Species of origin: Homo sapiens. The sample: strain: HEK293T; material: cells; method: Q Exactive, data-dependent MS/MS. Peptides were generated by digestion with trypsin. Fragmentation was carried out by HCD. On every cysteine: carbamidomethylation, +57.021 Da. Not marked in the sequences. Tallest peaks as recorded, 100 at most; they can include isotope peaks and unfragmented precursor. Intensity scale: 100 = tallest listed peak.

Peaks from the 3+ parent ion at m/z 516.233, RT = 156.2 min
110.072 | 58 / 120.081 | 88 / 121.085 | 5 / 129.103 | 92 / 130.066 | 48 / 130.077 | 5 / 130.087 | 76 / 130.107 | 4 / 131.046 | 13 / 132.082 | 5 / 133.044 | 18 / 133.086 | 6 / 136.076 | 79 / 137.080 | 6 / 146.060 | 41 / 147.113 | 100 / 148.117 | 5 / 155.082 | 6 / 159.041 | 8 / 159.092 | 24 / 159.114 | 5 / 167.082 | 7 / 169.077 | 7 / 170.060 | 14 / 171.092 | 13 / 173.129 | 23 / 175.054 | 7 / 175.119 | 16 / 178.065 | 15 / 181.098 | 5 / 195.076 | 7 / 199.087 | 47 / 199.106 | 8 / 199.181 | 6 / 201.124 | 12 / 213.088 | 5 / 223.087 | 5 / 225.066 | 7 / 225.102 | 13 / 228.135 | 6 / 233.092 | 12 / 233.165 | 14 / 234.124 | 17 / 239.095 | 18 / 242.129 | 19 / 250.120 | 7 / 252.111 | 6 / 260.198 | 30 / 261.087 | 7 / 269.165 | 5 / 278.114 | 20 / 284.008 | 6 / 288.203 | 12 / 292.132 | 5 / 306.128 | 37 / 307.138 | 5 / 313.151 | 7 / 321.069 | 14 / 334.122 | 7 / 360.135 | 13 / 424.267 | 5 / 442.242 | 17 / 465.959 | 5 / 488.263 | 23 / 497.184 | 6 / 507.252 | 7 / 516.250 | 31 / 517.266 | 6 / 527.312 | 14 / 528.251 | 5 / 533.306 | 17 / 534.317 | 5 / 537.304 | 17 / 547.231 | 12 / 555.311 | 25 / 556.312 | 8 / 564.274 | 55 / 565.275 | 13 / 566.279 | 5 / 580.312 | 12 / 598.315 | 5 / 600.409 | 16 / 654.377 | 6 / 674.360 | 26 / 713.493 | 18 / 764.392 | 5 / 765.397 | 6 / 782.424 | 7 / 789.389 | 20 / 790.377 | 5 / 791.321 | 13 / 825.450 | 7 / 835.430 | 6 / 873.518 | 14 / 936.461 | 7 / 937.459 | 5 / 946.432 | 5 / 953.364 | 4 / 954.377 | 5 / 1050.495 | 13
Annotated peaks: y1 147.11 | y1-H2O 129.10 | immonium F 120.08 | immonium Y 136.08 | y1-NH3 130.09 | immonium H 110.07 | a2 306.13 | y2 260.20 | y5 674.36 | immonium W 159.09 | y6 789.39 | y4 537.30 | y8 1050.50 | b4-CH4SO 547.23 | b2 334.12 | y7 936.46 | b3 497.18 | immonium Y+i 137.08 | immonium F+i 121.09 | y7+i 937.46 | y1+i 148.12
Proposed peptide: M(ox)WYNFDHNYLK, 99%
Backbone bonds with an ion: 8 of 10 | Taxon: Homo sapiens | Order not shown by the fragments: M1-W2, N8-Y9